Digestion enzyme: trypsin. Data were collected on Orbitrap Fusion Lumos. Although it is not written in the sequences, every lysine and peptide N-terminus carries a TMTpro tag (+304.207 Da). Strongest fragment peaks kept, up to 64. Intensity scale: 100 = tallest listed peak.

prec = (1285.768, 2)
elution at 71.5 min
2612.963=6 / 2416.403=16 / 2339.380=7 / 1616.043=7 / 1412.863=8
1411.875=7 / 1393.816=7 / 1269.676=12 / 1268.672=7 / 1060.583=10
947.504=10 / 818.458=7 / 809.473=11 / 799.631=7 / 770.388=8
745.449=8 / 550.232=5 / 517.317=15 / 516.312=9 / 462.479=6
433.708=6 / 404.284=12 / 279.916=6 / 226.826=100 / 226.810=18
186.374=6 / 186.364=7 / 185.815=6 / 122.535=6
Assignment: VGEEVEIVGIKETQK (90%)
Calculated mass: 2569.5149 Da | Backbone bonds with an ion: 6 of 14 | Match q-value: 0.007 | Order taken from the database: G2-V5, G9-K11, E12-K15
Assigned peaks:
- b1, 404.284
- y4, 809.473
- b5, 818.458
- b6, 947.504
- b7, 1060.583
- y7, 1411.875